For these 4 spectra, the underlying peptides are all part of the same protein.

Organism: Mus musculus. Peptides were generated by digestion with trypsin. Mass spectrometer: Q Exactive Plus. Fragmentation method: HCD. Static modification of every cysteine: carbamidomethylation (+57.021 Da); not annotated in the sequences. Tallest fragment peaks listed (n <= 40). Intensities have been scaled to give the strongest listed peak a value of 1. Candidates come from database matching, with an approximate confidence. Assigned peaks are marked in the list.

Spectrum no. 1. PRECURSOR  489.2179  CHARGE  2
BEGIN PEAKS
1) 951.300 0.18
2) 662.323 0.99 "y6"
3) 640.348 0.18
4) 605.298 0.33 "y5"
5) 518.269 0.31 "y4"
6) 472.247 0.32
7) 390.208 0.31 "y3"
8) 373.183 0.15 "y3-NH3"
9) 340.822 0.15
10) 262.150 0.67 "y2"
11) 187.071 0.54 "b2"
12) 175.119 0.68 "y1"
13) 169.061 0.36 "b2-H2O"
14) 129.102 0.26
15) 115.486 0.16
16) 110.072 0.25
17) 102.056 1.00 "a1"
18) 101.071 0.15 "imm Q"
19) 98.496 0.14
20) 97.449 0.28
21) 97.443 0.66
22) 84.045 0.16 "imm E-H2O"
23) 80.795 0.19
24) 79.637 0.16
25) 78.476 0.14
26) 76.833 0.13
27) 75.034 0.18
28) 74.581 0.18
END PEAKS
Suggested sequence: EGEGSQQSR
Confidence in the match: 99%

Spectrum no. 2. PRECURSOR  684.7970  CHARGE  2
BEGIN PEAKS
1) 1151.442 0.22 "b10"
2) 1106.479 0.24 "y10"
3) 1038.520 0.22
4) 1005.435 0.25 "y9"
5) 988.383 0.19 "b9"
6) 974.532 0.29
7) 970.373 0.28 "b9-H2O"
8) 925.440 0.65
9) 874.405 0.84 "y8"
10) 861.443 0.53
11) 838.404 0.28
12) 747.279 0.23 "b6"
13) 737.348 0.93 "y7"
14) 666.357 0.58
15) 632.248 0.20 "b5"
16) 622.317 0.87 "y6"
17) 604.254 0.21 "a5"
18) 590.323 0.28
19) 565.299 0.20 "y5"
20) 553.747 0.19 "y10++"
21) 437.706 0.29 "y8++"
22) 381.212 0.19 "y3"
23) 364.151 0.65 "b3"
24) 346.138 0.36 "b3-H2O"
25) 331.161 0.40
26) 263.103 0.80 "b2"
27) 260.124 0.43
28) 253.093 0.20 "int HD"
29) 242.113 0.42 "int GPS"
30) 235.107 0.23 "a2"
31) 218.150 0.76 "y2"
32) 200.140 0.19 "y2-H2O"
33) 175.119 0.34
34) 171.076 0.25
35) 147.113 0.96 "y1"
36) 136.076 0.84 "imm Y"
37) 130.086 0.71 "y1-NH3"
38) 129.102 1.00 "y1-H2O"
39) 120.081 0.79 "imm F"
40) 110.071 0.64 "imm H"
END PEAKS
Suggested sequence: FDTMHDGPSYAK
Confidence in the match: 99%
Likely interfering peptide: TSAALSTM[Oxidation]GSAISR (2+, m/z 684.84): y1 175.119, b3 260.124, b4 331.161, y6 590.323, y8 838.404, y9 925.440, y10 1038.520

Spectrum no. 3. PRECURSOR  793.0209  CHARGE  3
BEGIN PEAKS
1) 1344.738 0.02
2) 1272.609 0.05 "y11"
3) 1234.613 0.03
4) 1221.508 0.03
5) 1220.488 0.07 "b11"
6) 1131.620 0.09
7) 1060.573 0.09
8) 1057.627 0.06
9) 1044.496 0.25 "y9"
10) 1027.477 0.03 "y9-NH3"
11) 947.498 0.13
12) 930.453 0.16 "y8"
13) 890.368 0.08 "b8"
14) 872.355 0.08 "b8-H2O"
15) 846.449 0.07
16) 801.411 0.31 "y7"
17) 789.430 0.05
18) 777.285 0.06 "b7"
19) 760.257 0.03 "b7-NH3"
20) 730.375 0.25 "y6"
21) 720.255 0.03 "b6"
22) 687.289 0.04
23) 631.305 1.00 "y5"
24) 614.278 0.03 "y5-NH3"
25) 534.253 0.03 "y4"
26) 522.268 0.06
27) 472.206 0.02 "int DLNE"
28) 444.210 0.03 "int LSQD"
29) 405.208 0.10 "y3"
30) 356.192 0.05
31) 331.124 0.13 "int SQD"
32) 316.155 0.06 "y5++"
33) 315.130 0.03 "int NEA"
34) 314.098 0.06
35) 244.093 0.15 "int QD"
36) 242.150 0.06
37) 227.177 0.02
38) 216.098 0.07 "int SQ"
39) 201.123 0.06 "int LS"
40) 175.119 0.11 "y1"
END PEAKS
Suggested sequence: QTSCQDGLSQDLNEAVPETER
Confidence in the match: 99%

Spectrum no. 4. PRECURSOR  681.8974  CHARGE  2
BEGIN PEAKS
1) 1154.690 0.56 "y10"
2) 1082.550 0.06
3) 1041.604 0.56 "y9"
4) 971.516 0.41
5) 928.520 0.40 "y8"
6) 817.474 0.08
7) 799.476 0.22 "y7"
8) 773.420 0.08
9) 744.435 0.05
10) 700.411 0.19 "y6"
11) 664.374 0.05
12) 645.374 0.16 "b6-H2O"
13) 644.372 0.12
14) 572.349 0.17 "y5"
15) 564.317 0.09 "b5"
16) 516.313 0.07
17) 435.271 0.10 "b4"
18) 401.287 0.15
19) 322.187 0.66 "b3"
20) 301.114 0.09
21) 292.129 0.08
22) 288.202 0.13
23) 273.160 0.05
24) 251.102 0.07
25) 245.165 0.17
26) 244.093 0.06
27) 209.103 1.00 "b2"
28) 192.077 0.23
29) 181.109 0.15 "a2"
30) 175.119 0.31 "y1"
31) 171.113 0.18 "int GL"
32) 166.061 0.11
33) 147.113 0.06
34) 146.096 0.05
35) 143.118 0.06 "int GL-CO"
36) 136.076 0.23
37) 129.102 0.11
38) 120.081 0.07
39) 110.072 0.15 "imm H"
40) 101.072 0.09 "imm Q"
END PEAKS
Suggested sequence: AHLLEVQGLQVR
Confidence in the match: 99%

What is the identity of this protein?
Neurabin-1 (Ppp1r9a, H3BJD6).

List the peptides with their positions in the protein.
EGEGSQQSR (47-55), FDTMHDGPSYAK (127-138), AHLLEVQGLQVR (799-810), QTSCQDGLSQDLNEAVPETER (858-878).

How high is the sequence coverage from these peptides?
4% (54 of 1292 residues).